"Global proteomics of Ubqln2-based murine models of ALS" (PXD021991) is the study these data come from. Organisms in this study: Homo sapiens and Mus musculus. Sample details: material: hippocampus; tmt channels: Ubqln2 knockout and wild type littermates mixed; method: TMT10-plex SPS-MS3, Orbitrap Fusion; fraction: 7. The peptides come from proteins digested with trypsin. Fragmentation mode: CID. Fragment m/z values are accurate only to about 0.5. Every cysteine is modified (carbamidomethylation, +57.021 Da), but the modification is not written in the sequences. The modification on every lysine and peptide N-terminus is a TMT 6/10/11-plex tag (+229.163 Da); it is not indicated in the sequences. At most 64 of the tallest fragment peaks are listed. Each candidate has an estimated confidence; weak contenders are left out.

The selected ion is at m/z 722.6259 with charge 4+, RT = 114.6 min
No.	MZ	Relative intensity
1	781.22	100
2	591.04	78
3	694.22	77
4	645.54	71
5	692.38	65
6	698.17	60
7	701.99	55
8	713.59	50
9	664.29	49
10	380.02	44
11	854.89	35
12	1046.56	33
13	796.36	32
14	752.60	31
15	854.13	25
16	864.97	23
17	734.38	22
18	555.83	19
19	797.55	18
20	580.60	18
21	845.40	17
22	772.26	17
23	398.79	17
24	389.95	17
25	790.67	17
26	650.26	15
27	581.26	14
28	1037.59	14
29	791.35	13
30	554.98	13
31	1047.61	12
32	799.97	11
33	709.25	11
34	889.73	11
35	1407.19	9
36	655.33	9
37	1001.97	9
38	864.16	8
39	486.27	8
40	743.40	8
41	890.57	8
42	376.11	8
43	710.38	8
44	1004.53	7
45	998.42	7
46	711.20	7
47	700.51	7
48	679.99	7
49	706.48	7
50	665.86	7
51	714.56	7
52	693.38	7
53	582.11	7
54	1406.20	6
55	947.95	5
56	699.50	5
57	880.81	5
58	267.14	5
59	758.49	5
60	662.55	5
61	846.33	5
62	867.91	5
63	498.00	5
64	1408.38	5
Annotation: 376.11 [y1+ +K], 581.26 [y9++], 645.54 [y10++ +E], 701.99 [y11++ +I], 752.60 [y12++ +T], 781.22 [y13++ +G], 854.89 [y14++ +F], 889.73 [y15++ +A], 665.86 [y17+++ +TD], 1046.56 [y18++ +P], 698.17 [y18+++], 709.25 [b4+], 796.36 [b5+ +S], 398.79 [b5++], 498.00 [b7++ +PT], 591.04 [b9++ +DA], 664.29 [b10++ +F], 799.97 [b13++ +GTI], 1001.97 [b16++ +EFQ], 845.40 [y14-H2O++], 1037.59 [y18-H2O++], 734.38 [b12-H2O++], 791.35 [b13-H2O++ or b13-NH3++], 797.55 [b5+ 13C]
Best hit: HTQLSPTDAFGTIEFQGGGHSNK, very strong, 99%
Modifications: only the fixed ones | Elemental formula: C121[13C]8H197N33[15N]2O40 | Calculated mass: 2886.4666 Da | Error: +2.7 ppm | Cleavages seen: 13 of 22 | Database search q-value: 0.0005 | Precursor neutral mass: 2886.474 Da | Order not fixed by the main ion series: H1-L4, F15-Q16, G17-N22